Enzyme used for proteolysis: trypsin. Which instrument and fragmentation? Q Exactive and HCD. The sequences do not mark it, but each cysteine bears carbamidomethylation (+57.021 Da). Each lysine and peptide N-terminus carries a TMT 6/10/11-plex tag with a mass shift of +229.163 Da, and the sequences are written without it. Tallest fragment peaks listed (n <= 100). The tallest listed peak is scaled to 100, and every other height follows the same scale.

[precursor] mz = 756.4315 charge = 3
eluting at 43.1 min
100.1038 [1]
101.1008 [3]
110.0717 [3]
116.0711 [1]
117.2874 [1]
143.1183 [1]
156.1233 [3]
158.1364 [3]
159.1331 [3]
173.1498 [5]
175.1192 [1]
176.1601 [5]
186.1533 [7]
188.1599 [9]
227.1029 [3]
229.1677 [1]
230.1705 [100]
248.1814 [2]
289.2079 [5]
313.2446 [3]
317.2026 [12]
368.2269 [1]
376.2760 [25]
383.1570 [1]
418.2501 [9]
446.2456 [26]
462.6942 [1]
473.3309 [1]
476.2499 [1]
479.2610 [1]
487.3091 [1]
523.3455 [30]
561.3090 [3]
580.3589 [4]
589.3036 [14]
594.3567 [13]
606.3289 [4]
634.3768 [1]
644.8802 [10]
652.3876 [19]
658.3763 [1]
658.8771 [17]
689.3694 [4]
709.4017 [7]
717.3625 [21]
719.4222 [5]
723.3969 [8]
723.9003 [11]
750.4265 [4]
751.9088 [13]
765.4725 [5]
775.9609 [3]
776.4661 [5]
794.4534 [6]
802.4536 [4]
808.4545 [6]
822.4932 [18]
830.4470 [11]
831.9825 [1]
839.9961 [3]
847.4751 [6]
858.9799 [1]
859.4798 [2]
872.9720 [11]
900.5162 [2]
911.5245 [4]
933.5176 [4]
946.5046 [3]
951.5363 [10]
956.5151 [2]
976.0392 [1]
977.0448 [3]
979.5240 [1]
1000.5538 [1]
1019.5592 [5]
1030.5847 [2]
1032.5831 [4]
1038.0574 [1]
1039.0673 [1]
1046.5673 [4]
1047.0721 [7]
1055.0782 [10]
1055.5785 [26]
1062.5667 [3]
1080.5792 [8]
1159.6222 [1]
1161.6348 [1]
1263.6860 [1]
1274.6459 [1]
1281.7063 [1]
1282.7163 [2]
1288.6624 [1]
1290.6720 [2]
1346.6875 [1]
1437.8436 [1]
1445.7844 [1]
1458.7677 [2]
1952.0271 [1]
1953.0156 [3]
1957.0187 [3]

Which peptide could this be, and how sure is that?
SEE[Methyl]QLKEEGIEFK, 90%

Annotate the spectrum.
230.1705 is cleaved tag, 289.2079 is a1, 317.2026 is b1, 376.2760 is y1, 418.2501 is a2, 446.2456 is b2, 487.3091 is int. KE, 523.3455 is y2, 561.3090 is a3, 589.3036 is b3, 594.3567 is b6(2+), 634.3768 is y3-18, 652.3876 is y3, 658.8771 is b7(2+), 689.3694 is a4, 717.3625 is b4, 719.4222 is y8(2+), 723.3969 is b8(2+), 723.9003 is b8(2+) iso1, 750.4265 is precursor-18(3+), 751.9088 is b9(2+), 765.4725 is y4, 775.9609 is y9(2+), 776.4661 is y9(2+) iso1, 802.4536 is a5, 808.4545 is b10(2+), 822.4932 is y5, 830.4470 is b5, 839.9961 is y10(2+), 872.9720 is b11(2+), 911.5245 is y11(2+), 933.5176 is y6-18, 946.5046 is b12(2+), 951.5363 is y6, 976.0392 is y12(2+), 1062.5667 is y7-18, 1080.5792 is y7, 1437.8436 is y8, 1445.7844 is b8

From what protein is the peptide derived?
Dihydrolipoyl dehydrogenase, mitochondrial (Dld, O08749), residues 405 to 417.

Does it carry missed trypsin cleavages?
1, on the C-terminal side of K6.

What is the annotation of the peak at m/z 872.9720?
m/z 872.9720 represents b11(2+), namely the first 11 residues (SEEQLKEEGIE), charge 2+.